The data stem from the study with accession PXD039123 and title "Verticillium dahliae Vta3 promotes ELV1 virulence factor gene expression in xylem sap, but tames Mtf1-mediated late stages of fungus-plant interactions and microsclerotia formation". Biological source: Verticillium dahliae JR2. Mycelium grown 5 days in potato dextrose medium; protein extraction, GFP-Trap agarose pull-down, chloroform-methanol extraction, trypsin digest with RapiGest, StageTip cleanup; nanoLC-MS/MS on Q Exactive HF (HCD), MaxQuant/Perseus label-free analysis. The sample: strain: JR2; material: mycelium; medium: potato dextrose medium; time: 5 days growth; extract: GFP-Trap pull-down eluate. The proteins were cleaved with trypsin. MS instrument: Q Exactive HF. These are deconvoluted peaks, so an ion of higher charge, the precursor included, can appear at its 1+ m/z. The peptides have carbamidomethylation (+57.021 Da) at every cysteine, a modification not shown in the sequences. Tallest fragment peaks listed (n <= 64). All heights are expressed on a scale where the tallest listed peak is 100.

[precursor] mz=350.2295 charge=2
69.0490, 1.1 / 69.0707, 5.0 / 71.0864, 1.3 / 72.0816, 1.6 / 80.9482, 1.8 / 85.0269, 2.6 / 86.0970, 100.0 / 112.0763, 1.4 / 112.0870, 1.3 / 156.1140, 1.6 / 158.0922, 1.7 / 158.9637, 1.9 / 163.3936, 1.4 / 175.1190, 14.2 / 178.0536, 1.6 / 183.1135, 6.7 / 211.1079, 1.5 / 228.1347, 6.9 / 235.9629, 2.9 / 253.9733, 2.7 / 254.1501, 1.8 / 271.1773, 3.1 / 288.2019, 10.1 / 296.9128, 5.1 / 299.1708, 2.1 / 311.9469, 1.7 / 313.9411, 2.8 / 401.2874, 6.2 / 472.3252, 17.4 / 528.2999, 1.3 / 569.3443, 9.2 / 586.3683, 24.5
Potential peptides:
1. VAGAILR (0.70)
2. GAAVILR (0.15)
3. ALGGILR (0.10)
More than one sequence is compatible with the scan.
Fragment matches under the best match:
72.0816  imm. V
86.0970  imm. L/I
112.0870  imm. R-NH3
158.0922  y1-NH3+
175.1190  y1+
228.1347  b3+
271.1773  y2-NH3+
288.2019  y2+
299.1708  b4+
401.2874  y3+
472.3252  y4+